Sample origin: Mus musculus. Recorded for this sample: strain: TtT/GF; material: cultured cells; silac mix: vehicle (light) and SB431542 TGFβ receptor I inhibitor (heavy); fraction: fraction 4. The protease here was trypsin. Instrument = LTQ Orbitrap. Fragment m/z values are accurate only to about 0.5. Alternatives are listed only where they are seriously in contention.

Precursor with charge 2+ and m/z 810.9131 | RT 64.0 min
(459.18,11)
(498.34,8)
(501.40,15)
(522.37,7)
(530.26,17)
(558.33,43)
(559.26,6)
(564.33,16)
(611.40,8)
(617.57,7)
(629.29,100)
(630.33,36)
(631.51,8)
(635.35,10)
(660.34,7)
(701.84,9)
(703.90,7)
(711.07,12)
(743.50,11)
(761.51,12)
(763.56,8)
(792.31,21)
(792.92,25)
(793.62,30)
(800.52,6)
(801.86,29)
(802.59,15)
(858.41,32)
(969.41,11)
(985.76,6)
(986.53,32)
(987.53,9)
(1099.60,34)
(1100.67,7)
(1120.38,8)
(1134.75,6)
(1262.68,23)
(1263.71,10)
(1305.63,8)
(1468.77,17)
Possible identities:
  VTSAYLQDIENAYK[+6.0201]: 0.99
Mods: a heavy SILAC label on K14
Chemical formula: C66[13C]6H111N17O25
Precursor mass error: -1.3 ppm
Matched intensity: 43%
Cleavages seen: 10 of 13
From protein: NADH dehydrogenase [ubiquinone] 1 alpha subcomplex subunit 10, mitochondrial (Ndufa10, Q99LC3)
Taxon: Mus musculus
Neutral mass: 1619.812 Da
Peak identities:
(459.18,11) ?
(498.34,8) ?
(501.40,15) y4
(522.37,7) b5
(530.26,17) ?
(558.33,43) ?
(559.26,6) ?
(564.33,16) ?
(611.40,8) ?
(617.57,7) ?
(629.29,100) ?
(630.33,36) ?
(631.51,8) ?
(635.35,10) b6
(660.34,7) ?
(701.84,9) y12-H2O^2
(703.90,7) ?
(711.07,12) y12^2
(743.50,11) y6
(761.51,12) y13^2
(763.56,8) b7
(792.31,21) ?
(792.92,25) ?
(793.62,30) ?
(800.52,6) ?
(801.86,29) precursor-H2O^2
(802.59,15) ?
(858.41,32) y7
(969.41,11) y8-NH3
(985.76,6) ?
(986.53,32) y8
(987.53,9) y8 iso1
(1099.60,34) y9
(1100.67,7) y9 iso1
(1120.38,8) ?
(1134.75,6) ?
(1262.68,23) y10
(1263.71,10) y10 iso1
(1305.63,8) b12
(1468.77,17) b13